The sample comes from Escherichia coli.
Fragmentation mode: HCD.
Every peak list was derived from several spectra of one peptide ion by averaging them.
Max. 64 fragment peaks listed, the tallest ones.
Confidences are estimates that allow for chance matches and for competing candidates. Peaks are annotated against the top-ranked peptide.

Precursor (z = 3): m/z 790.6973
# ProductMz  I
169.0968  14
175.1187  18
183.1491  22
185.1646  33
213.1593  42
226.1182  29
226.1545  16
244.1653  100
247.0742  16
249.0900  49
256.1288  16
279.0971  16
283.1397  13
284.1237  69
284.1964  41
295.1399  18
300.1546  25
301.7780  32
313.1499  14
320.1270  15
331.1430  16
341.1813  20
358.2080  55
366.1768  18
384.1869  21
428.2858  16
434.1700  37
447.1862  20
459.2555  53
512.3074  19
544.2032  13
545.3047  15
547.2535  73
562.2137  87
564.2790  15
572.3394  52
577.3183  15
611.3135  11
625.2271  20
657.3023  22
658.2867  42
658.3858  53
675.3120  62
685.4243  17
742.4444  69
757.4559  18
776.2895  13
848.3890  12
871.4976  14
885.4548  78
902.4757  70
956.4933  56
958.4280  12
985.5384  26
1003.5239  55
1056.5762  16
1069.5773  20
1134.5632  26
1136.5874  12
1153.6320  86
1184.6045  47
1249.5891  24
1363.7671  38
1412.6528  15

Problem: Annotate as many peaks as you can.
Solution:
  244.17 y(2) +PK
  358.21 y(3) +N
  459.26 y(4) +T
  572.34 y(5) +L
  685.42 y(6) +L
  742.44 y(7) +G
  902.48 y(8) +C[Carbamidomethyl]
  1003.52 y(9) +T
  1134.56 y(10) +M
  1249.59 y(11) +D
  1412.65 y(12) +Y
  848.39 y(15)++ +PGE
  249.09 b(2) +M[Oxidation]T
  320.13 b(3) +A
  434.17 b(4) +N
  547.25 b(5) +L
  675.31 b(6) +Q
  958.43 b(9) +PGE
  226.15 y(2)-H2O
  341.18 y(3)-NH3
  885.45 y(8)-NH3
  256.13 b(3)-CH4SO
  611.31 b(6)-CH4SO
  657.30 b(6)-H2O
  658.29 b(6)-NH3
  226.12 int(QP)
  247.07 int(DM)
  279.10 int(YD)
  283.14 int(QPG)
  284.12 int(PGE)
  284.20 int(GLL)
  295.14 int(TNP-H2O)
  313.15 int(TNP)
  331.14 int(C[Carbamidomethyl]GL)
  447.19 int(PGEY)
  562.21 int(PGEYD)

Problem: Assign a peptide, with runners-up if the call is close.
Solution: M[Oxidation]TANLQPGEYDMTC[Carbamidomethyl]GLLTNPK 99%

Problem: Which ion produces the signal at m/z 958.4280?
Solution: m/z 958.4280 is labelled b(9), which refers to the first 9 residues (MTANLQPGE), charge 1+.

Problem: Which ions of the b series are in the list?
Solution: b2, b3, b4, b5, b6 and b9.